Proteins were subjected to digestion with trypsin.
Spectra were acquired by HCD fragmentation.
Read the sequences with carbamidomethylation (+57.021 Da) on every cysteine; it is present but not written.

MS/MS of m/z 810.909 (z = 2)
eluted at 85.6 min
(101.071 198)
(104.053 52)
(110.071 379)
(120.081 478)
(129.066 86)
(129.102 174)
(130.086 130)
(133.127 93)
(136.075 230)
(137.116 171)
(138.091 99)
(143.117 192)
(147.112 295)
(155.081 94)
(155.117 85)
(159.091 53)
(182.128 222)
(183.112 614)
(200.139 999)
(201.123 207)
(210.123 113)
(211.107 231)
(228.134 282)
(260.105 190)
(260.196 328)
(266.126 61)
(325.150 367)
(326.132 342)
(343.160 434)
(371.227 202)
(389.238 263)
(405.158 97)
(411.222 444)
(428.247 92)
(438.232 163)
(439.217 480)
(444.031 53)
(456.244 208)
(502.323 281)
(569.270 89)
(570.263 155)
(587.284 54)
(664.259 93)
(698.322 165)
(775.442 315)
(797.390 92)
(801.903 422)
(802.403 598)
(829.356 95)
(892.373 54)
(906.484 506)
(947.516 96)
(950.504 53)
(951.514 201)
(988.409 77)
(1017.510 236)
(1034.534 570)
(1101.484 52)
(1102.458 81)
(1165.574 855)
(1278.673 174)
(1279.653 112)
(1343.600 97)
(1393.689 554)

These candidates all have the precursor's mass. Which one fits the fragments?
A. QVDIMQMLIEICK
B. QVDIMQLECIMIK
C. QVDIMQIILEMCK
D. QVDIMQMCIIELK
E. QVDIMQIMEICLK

Option: D; peptide: QVDIMQMCIIELK. How many b and y ions does each candidate match? 11 for A, 11 for B, 10 for C, 13 for D and 11 for E.

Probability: 99%
Ion assignments: 147.112 -> y1; 260.196 -> y2; 389.238 -> y3; 502.323 -> y4; 775.442 -> y6; 906.484 -> y7; 1034.534 -> y8; 1165.574 -> y9; 1393.689 -> y11; 228.134 -> b2; 343.160 -> b3; 456.244 -> b4; 587.284 -> b5; 129.102 -> y1-H2O; 130.086 -> y1-NH3; 371.227 -> y3-H2O; 1017.510 -> y8-NH3; 210.123 -> b2-H2O; 211.107 -> b2-NH3; 325.150 -> b3-H2O; 326.132 -> b3-NH3; 438.232 -> b4-H2O; 439.217 -> b4-NH3; 569.270 -> b5-H2O; 570.263 -> b5-NH3; 698.322 -> b6-NH3; 829.356 -> b7-NH3; 988.409 -> b8-H2O; 1101.484 -> b9-H2O; 101.071 -> a1; 200.139 -> a2; 428.247 -> a4; 801.903 -> p-H2O++; 802.403 -> p-NH3++; 260.105 -> int(MQ); 405.158 -> int(MCI); 104.053 -> immonium M